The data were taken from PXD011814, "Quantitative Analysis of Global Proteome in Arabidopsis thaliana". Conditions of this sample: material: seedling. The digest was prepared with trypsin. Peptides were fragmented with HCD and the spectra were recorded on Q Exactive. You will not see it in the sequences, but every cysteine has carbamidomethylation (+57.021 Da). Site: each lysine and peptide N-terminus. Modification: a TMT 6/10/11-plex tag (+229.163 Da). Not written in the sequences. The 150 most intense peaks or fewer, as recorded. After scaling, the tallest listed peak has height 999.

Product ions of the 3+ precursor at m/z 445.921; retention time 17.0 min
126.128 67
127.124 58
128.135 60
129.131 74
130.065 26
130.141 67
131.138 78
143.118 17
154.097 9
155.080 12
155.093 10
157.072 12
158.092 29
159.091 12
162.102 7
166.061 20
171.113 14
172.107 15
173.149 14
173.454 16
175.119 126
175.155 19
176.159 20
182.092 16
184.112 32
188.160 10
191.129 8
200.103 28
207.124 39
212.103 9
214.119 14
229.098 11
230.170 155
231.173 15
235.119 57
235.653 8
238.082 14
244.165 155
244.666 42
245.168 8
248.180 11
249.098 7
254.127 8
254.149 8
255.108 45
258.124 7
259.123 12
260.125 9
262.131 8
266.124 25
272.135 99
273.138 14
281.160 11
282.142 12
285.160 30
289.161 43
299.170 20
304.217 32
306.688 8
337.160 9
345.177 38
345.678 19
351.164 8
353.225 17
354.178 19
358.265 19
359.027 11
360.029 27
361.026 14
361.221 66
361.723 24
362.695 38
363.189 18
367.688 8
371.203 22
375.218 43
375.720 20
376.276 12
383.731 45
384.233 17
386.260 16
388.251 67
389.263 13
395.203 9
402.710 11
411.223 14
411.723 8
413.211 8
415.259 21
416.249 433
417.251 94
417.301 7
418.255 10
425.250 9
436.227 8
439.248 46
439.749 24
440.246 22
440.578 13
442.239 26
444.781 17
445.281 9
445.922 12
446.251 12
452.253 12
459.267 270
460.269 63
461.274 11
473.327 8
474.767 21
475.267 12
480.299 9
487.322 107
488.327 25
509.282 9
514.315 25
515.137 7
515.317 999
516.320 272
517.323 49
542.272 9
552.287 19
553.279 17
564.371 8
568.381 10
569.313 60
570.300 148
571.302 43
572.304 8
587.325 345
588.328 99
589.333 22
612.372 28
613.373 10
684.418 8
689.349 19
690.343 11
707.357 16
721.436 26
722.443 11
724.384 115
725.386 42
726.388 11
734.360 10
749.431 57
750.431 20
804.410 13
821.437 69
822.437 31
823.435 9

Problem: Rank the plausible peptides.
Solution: WVPHQAVNR
Posterior probability: 99%

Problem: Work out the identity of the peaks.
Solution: 126.128 -> tag reporter, 127.124 -> tag reporter, 128.135 -> tag reporter, 129.131 -> tag reporter, 130.141 -> tag reporter, 131.138 -> tag reporter, 143.118 -> int. AV-CO, 158.092 -> y1-NH3, 159.091 -> imm. W, 171.113 -> int. AV, 172.107 -> int. QA-CO, 175.119 -> y1, 200.103 -> int. QA, 207.124 -> int. PH-CO, 214.119 -> int. VN, 230.170 -> cleaved tag, 231.173 -> cleaved tag 13C, 235.119 -> int. PH, 266.124 -> int. HQ, 272.135 -> y2-NH3, 273.138 -> y2-NH3 13C, 289.161 -> y2, 299.170 -> int. QAV, 337.160 -> int. HQA, 362.695 -> y6++, 371.203 -> y3-NH3, 375.218 -> b4++, 375.720 -> b4++ 13C, 388.251 -> a1, 402.710 -> y7-NH3++, 411.223 -> y7++, 411.723 -> y7++ 13C, 413.211 -> int. QAVN, 416.249 -> b1, 417.251 -> b1 13C, 418.255 -> b1 13C2, 436.227 -> int. HQAV, 439.248 -> b5++, 439.749 -> b5++ 13C, 442.239 -> y4-NH3, 445.922 -> prec+++, 459.267 -> y4, 460.269 -> y4 13C, 461.274 -> y4 13C2, 474.767 -> b6++, 475.267 -> b6++ 13C, 487.322 -> a2, 488.327 -> a2 13C, 515.317 -> b2, 516.320 -> b2 13C, 517.323 -> b2 13C2, 570.300 -> y5-NH3, 571.302 -> y5-NH3 13C, 572.304 -> y5-NH3 13C2, 587.325 -> y5, 588.328 -> y5 13C, 589.333 -> y5 13C2, 612.372 -> b3, 613.373 -> b3 13C, 707.357 -> y6-NH3, 721.436 -> a4, 722.443 -> a4 13C, 724.384 -> y6, 725.386 -> y6 13C, 726.388 -> y6 13C2, 749.431 -> b4, 750.431 -> b4 13C, 804.410 -> y7-NH3, 821.437 -> y7, 822.437 -> y7 13C, 823.435 -> y7 13C2